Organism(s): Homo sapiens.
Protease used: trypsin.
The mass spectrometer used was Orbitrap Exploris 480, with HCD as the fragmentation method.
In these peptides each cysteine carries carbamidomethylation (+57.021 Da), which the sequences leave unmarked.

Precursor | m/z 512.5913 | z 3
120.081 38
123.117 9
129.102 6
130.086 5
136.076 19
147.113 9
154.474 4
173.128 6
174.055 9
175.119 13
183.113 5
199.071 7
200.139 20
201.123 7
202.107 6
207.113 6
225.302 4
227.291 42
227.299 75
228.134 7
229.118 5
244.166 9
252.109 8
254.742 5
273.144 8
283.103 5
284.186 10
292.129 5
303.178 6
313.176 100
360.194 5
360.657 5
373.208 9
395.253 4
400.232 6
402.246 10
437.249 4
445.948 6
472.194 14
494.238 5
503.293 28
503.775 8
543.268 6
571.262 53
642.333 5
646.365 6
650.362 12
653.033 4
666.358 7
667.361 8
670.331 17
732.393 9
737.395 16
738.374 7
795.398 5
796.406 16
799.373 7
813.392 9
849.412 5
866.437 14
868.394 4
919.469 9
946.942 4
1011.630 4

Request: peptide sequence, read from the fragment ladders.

Precursor record: m/z 512.5913 | charge 3+ | neutral mass 1534.752 Da.

y ions read from the C-terminal end; the starting point is water plus a proton (19.018):
y1 175.119: +156.101 = R
y2 303.178: +128.059 = Q
y3 402.246: +99.068 = V
y4 503.293: +101.047 = T
y5 650.362: +147.069 = F
y6 737.395: +87.033 = S
y7 866.437: +129.042 = E
Mass difference, last y ion to MH+: 669.32 = residues left unassigned

Reading the b ions from the N-terminus, with a proton (1.007) as the start:
b2 252.109: +251.102 = a gap (could be H + N, in either order)
b4 472.194: +220.085 = a gap (could be G + Y, in either order)
b5 571.262: +99.068 = V
b6 670.331: +99.069 = V
b7 799.373: +129.042 = E

Result: [251.102][220.085]VVESFTVQR, incomplete where a mass is shown.

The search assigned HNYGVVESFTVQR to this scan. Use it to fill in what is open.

HN weighs 251.102, for the gap of 251.102.
YG weighs 220.085, for the gap of 220.085.
The peptide's calculated mass is 1534.753 Da.

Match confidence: 99%
Peak identities:
571.262,b5
120.081,imm(F)
503.293,y4
136.076,imm(Y)
670.331,b6
737.395,y6
866.437,y7
472.194,b4
175.119,y1
650.362,y5
402.246,y3
252.109,b2
799.373,b7
303.178,y2
543.268,a5
849.412,y7-NH3
360.194,y6-H2O^2
642.333,a6
868.394,b8-H2O